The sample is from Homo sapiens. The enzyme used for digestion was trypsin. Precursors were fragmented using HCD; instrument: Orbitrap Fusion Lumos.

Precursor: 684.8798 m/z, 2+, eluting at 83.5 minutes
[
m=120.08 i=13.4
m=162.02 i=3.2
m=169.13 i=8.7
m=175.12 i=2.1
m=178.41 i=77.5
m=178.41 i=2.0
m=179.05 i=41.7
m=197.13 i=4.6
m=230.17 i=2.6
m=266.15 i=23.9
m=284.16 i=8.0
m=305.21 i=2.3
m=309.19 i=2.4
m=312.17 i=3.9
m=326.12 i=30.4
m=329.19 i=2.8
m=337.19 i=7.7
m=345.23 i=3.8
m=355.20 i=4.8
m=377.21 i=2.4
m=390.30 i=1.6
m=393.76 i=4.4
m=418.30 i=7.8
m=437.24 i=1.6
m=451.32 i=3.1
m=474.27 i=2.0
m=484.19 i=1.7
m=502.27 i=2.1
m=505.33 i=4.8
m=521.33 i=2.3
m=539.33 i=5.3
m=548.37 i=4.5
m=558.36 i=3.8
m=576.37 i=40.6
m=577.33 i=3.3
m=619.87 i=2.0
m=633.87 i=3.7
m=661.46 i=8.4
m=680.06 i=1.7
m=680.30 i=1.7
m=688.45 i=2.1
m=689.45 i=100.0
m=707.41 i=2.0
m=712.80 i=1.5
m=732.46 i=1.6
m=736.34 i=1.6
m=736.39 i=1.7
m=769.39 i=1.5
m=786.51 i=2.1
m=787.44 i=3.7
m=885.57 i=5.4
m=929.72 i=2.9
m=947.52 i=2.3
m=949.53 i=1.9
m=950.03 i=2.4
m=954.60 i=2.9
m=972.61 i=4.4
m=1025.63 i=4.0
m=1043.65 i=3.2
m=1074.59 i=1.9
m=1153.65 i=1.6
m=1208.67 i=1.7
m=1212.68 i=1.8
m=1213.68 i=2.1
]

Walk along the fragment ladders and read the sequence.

Neutral precursor mass: 1367.745 Da, from m/z 684.8798 at charge 2+.

y series (read from the C-terminus; start 19.018, water plus a proton):
y1 179.05: +160.03 = C(+57.02)
y2 326.12: +147.07 = F
y4 484.19: +158.07 = perhaps A + S, or G + T (order unknown)
y6 680.30: +196.11 = perhaps P + V (order unknown)
Delta mass, final y ion to intact peptide (MH+): 688.45 = residues left unassigned

The b-ion series, read from the N-terminus, with a start of 1.007 (one proton):
b1 418.30: +417.29 = L/I with the terminal +304.21
b2 505.33: +87.03 = S
b3 576.37: +71.04 = A
b4 689.45: +113.08 = L/I
b5 786.51: +97.06 = P
b6 885.57: +99.06 = V
b7 972.61: +87.04 = S
b8 1043.65: +71.04 = A
MH+ - H2O - last b ion: 307.09 = perhaps C(+57.02) + F (order unknown)

The matching peptide is [TMTpro]-LSAIPVSAFC[Carbamidomethyl]; 1367.744 Da is its calculated mass. The steps do not tell L from I, so the letters chosen there are not shown by the ladders.

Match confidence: confident
Interpreted peaks: 179.05 y1 +C[Carbamidomethyl], 326.12 y2 +F, 484.19 y4 +SA, 680.30 y6 +PV, 418.30 b1 +[TMTpro]-L, 505.33 b2 +S, 576.37 b3 +A, 689.45 b4 +I, 786.51 b5 +P, 885.57 b6 +V, 972.61 b7 +S, 1043.65 b8 +A, 558.36 b3-18, 954.60 b7-18, 1025.63 b8-18, 390.30 a1, 548.37 a3, 661.46 a4, 169.13 internal PV-28, 197.13 internal PV, 266.15 internal PVS-18, 284.16 internal PVS, 355.20 internal PVSA, 502.27 internal PVSAF, 120.08 imm. F, 305.21 intact tag